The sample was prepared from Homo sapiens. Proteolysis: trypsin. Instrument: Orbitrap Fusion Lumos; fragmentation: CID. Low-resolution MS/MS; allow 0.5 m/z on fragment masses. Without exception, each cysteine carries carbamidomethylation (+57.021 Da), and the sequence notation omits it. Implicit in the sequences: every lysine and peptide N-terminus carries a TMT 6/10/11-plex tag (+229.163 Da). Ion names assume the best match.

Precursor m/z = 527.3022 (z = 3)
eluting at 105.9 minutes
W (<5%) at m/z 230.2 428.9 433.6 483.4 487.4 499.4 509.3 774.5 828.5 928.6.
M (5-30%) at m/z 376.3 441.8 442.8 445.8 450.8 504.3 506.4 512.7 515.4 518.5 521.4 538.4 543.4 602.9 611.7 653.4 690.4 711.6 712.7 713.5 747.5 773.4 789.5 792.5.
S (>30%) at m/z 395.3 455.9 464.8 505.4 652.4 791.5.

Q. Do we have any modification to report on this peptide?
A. No modifications to list.

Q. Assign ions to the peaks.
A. 376.3: y1 +K, 505.4: y2 +E, 652.4: y3 +F, 789.5: y4 +H, 395.3: y4^2+, 445.8: y5^2+ +T, 611.7: y8^2+ +ALF, 543.4: b3 +EAL, 690.4: b4 +F, 791.5: b5 +T, 928.6: b6 +H, 464.8: b6^2+, 538.4: b7^2+ +F, 487.4: y2-H2O, 773.4: b5-H2O, 455.9: b6-H2O^2+, 515.4: a3, 521.4: parent-H2O^3+, 506.4: y2 M+1, 653.4: y3 M+1, 774.5: b5-H2O M+1, 792.5: b5 M+1

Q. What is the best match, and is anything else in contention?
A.
- EALFTHFEK, probability 0.99